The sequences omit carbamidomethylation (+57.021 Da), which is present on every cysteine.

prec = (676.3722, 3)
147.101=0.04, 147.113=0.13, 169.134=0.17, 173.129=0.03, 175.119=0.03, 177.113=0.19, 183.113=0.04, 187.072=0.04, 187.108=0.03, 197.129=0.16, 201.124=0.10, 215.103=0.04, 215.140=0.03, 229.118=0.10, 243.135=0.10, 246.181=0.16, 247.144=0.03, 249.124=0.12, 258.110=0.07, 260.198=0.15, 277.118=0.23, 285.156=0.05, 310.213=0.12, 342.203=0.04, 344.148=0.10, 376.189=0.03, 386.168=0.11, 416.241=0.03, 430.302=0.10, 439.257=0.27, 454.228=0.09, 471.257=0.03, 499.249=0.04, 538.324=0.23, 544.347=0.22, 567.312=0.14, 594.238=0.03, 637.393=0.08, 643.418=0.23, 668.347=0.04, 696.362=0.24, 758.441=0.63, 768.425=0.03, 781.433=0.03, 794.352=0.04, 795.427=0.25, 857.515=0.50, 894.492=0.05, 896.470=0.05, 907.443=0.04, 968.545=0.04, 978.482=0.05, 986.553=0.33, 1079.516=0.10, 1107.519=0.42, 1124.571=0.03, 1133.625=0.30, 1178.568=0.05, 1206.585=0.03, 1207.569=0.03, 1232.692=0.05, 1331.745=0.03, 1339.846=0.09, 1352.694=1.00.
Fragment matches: y1 at 147.113, y2 at 260.198, y4 at 430.302, y5 at 544.347, y6 at 643.418, y7 at 758.441, y8 at 857.515, y9 at 986.553, y10 at 1133.625, y11 at 1232.692, y12 at 1331.745, b3 at 258.110, b5 at 454.228, b6 at 567.312, b7 at 696.362, b8 at 795.427, b9 at 894.492, y9-18 at 968.545, PV-28 internal at 169.134, GE internal at 187.072, VD-28 internal at 187.108, PV internal at 197.129, EV-28 internal at 201.124, VD internal at 215.103, LE-28 internal at 215.140, EV internal at 229.118, LE internal at 243.135, VF internal at 247.144, FE-28 internal at 249.124, FE internal at 277.118, NGI internal at 285.156, PVL internal at 310.213, VLE internal at 342.203, EVD internal at 344.148, VFE internal at 376.189, DVNG internal at 386.168, EPVL internal at 439.257, PVLEV internal at 538.324, PVLEVV internal at 637.393
Sequences that fit:
* AGEPVLEVVFEVDVNGILK (prob. 99%)
Elemental formula: C93H151N21O29; Explained intensity: 68%; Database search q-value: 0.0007; Organism: Sordaria macrospora; Observed mass: 2026.095 Da; Order not shown by the fragments: A1-E3, P4-V5, G16-I17

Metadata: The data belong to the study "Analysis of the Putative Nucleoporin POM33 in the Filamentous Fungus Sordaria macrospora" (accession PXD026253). The sample was sourced from Sordaria macrospora. Conditions of this sample: material: mycelium; medium: biomalt maize medium (BMM), liquid; time: 3 days growth; extract: anti-TagRFP-T pulldown, in-gel tryptic digest. Protein cleavage by trypsin. The experiment used Q Exactive HF as its mass spectrometer. Where isotope peaks gave a fragment's charge, it was converted to its singly charged m/z.